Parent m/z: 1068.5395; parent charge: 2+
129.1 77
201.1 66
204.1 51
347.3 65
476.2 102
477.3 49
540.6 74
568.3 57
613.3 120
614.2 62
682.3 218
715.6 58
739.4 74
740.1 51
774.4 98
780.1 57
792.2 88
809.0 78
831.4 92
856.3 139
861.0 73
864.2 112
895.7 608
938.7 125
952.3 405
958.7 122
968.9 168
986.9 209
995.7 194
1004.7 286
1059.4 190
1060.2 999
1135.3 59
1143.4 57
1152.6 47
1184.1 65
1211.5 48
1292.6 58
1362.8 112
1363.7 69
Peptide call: SISEIEDHNRQLTHELSK
Confidence in the match: 90%
Modifications: none | Theoretical neutral mass: 2135.0607 Da | Precursor mass error: +1.7 ppm | Backbone bonds with an ion: 8 of 17 | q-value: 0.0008 | Source protein: Microtubule cross-linking factor 1 (Mtcl1, Q3UHU5) | Order not fixed by the main ion series: S1-I2, S3-E6, H8-T13
Fragment annotation:
129.1  y1-H2O
201.1  b2
347.3  y3
476.2  y4
613.3  y5
614.2  y5 iso1
682.3  y11^2+
739.4  y12^2+
774.4  b7
831.4  b14^2+
895.7  b15^2+
938.7  y8-NH3
952.3  b16^2+
968.9  y16^2+
995.7  b17^2+
1059.4  parent-H2O^2+
1292.6  b11-NH3
1362.8  y11
1363.7  y11 iso1

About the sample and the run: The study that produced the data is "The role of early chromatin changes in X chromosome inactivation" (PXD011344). Sample from Mus musculus. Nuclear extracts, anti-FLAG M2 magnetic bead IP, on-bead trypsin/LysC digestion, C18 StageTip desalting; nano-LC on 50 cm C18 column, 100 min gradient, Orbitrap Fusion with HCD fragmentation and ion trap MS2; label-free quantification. The sample: strain: TX1072 female embryonic stem cell line or derived clone; material: embryonic stem cell nuclear extract; extract: anti-FLAG immunoprecipitation, on-bead digest. Proteolytic enzyme: trypsin. Instrument: Orbitrap Fusion (fragmentation by HCD). Expect fragment mass errors of up to 0.5 m/z.